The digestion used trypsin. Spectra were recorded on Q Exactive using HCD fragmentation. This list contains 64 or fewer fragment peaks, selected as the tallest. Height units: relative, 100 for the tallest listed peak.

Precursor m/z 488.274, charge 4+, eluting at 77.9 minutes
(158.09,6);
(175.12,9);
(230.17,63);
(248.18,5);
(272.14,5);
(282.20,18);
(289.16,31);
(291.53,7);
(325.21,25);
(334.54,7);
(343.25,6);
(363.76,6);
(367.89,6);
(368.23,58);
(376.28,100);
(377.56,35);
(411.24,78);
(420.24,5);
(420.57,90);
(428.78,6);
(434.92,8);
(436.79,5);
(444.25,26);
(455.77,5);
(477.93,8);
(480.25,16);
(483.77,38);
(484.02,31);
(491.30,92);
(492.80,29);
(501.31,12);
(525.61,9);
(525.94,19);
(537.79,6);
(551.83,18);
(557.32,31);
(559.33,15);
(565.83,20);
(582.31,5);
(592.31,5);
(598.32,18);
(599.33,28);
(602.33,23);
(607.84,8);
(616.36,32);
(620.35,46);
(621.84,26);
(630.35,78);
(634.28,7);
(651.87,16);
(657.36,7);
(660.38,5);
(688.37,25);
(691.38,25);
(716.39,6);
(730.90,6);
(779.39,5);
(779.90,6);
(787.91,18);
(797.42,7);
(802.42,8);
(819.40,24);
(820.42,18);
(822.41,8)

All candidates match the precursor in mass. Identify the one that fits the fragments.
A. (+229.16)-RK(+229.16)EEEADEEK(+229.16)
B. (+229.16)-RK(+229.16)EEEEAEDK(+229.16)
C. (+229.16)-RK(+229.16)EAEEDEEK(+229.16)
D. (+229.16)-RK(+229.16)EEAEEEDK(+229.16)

Choice B, (+229.16)-RK(+229.16)EEEEAEDK(+229.16). Looking at matched b and y ions, we get 10 for A, 16 for B, 5 for C and 10 for D.

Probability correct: 0.99
Explained peaks: [(230.17, "whole tag"), (291.53, "b3+++"), (334.54, "b4+++"), (363.76, "b2-NH3++"), (376.28, "y1"), (377.56, "b5+++"), (420.57, "b6+++"), (436.79, "b3++"), (444.25, "b7+++"), (483.77, "prec-H2O++++"), (484.02, "prec-H2O++++ iso1"), (491.30, "y2"), (492.80, "b4-NH3++"), (501.31, "b4++"), (525.61, "b9+++"), (557.32, "b5-NH3++"), (565.83, "b5++"), (602.33, "y3-H2O"), (620.35, "y3"), (621.84, "b6-NH3++"), (630.35, "b6++"), (657.36, "b7-NH3++"), (691.38, "y4"), (779.39, "b9-NH3++"), (787.91, "b9++"), (802.42, "y5-H2O"), (820.42, "y5")]